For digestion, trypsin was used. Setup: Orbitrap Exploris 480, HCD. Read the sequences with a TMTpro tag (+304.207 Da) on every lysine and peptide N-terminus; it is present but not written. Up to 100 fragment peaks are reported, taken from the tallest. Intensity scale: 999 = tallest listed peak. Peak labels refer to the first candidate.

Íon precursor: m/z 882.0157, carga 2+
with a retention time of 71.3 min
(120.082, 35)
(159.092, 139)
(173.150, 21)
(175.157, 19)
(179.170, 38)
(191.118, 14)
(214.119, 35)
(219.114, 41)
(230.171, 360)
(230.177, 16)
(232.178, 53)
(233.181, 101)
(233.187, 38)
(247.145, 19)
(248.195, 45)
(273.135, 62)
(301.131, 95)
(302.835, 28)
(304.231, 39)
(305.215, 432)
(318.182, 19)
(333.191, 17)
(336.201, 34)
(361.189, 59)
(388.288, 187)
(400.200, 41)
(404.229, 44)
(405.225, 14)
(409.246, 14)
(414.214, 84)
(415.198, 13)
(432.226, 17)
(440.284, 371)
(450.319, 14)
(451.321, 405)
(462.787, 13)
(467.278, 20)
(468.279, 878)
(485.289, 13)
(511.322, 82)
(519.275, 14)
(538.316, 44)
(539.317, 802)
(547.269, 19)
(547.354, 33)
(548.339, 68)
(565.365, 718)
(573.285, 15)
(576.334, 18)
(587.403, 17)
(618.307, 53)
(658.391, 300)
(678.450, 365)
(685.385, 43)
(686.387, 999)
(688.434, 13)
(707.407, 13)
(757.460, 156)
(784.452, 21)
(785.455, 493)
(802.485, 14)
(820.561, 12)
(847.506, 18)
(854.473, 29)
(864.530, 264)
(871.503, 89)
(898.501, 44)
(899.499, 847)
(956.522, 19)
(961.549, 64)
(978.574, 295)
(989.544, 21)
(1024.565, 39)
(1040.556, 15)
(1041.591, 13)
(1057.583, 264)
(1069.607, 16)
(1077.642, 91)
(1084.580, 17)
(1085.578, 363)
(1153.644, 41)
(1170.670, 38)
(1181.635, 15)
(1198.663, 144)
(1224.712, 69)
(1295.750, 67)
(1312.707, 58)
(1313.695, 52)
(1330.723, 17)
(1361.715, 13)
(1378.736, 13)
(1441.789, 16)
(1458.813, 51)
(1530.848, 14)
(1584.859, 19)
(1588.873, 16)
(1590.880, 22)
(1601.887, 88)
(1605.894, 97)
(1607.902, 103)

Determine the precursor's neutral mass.
The neutral mass is 1762.017 Da, from (m/z − 1.00728) × 2.

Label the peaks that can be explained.
451.321,y1
565.365,y2
678.450,y3
864.530,y4
978.574,y5
1077.642,y6
1224.712,y7
1295.750,y8
468.279,b1
539.317,b2
686.387,b3
785.455,b4
899.499,b5
1085.578,b6
1198.663,b7
1312.707,b8
547.354,y2-H2O
548.339,y2-NH3
847.506,y4-NH3
961.549,y5-NH3
1181.635,b7-NH3
440.284,a1
511.322,a2
658.391,a3
757.460,a4
871.503,a5
1057.583,a6
1170.670,a7
191.118,AF-CO internal
214.119,VN internal
219.114,AF internal
247.145,FV internal
273.135,NW-CO internal
301.131,NW internal
318.182,AFV internal
361.189,FVN internal
400.200,VNW internal
414.214,NWI internal
432.226,AFVN internal
547.269,FVNW internal
120.082,imm. F
159.092,imm. W
305.215,tag ion

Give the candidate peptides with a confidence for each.
#1 YAFVNWINK, 0.99

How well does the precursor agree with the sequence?
Since the calculated m/z is 882.0104, the error works out to +6.0 ppm.

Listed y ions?
y1, y2, y3, y4, y5, y6, y7 and y8.

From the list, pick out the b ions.
b1, b2, b3, b4, b5, b6, b7 and b8.